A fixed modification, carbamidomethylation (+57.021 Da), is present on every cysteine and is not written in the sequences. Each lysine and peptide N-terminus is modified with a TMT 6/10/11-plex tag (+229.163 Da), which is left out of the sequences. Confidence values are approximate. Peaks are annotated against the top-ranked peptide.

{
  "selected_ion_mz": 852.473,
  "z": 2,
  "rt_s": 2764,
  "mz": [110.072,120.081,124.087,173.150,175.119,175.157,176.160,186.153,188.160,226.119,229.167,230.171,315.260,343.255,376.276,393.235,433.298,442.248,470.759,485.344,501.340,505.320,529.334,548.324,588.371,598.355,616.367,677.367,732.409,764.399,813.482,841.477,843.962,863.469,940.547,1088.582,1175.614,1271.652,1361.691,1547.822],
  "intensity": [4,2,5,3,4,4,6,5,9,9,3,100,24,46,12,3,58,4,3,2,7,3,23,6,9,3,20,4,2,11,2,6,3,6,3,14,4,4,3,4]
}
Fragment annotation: 376.276 = y1 | 433.298 = y2 | 548.324 = y3 | 677.367 = y4 | 764.399 = y5 | 863.469 = y6 | 1088.582 = y8 | 1175.614 = y9 | 1361.691 = y10 | 343.255 = b1 | 529.334 = b2 | 616.367 = b3 | 841.477 = b5 | 940.547 = b6 | 1271.652 = b9 | 598.355 = b3-18 | 315.260 = a1 | 501.340 = a2 | 588.371 = a3 | 813.482 = a5 | 843.962 = p-17^2 | 226.119 = int(PQ) | 230.171 = intact tag
Candidate peptides:
  LWSPQVSEDGK	99%
Modified residues: only the fixed ones
Calculated monoisotopic mass: 1702.9296 Da
Intensity explained: 85%
Bonds covered: 9 of 10
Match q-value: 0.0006
From protein: PDZ and LIM domain protein 3 (Pdlim3, O70209)
Organism: Mus musculus
Neutral mass: 1702.931 Da
Residues whose order the peaks leave open: P4-Q5

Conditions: The sample is from Mus musculus. Sample details: strain: C57BL/6 background; material: tibialis anterior muscle; health: mixed: healthy and Duchenne muscular dystrophy models; time: 16 weeks of age; multiplexed genotypes: wild type, mdx, mdx52 (3 mice each); fraction: IEF fraction 45. Enzyme: trypsin. Spectra from Q Exactive, fragmentation method HCD.